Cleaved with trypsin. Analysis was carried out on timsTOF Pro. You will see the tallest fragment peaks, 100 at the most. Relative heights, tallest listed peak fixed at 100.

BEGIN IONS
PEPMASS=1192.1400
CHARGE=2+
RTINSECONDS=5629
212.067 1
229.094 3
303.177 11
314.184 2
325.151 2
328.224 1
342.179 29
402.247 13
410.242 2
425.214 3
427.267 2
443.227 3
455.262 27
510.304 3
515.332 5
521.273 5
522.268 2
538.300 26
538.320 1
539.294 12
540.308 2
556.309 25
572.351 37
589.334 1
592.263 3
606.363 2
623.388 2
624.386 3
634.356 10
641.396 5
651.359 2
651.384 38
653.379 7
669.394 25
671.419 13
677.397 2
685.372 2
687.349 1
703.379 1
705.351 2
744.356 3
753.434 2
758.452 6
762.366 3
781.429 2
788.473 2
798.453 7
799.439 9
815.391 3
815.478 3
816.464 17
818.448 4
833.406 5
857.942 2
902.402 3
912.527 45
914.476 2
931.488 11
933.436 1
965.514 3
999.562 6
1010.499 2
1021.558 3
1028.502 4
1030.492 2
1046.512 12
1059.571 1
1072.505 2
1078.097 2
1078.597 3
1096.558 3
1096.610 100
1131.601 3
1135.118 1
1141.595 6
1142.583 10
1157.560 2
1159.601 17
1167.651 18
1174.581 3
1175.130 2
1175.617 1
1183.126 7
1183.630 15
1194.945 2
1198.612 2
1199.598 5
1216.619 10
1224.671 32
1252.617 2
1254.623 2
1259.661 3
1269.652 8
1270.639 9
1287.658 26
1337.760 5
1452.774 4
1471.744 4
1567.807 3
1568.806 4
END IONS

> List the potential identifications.
* NNLITIFDDLGAPSPGSVGLVQR [0.99]

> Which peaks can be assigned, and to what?
b2-NH3 212.067, b2 229.094, y2 303.177, a3 314.184, b3-NH3 325.151, int LIT 328.224, b3 342.179, y3 402.247, a4 427.267, b4 455.262, y4 515.332, b5-H2O 538.300, b5 556.309, y5 572.351, a6 641.396, b6-H2O 651.384, b6 669.394, y6 671.419, y7 758.452, b7-H2O 798.453, b7-NH3 799.439, y8 815.478, b7 816.464, y17^2 857.942, y9 912.527, y18^2 914.476, b8 931.488, y10 999.562, y20^2 1021.558, b9-H2O 1028.502, b9 1046.512, y21^2 1078.097, y11-H2O 1078.597, y11 1096.610, a10 1131.601, y22^2 1135.118, b10-H2O 1141.595, b10-NH3 1142.583, b10 1159.601, y12 1167.651, precursor-H2O^2 1183.126, precursor-NH3^2 1183.630, b11-H2O 1198.612, b11-NH3 1199.598, b11 1216.619, y13 1224.671, a12 1259.661, b12-H2O 1269.652, b12-NH3 1270.639, b12 1287.658, y14 1337.760, y15 1452.774, b14 1471.744, y16 1567.807, b15 1568.806

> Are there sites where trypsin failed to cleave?
No missed sites.

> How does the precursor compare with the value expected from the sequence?
The calculated m/z is 1192.1344, so the error is +4.7 ppm.

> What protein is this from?
Beta-galactosidase (JYZ213_LOCUS19039, A0A814L2Q8, Adineta steineri), residues 966 to 988; the same sequence is also encoded elsewhere (other genes: 6).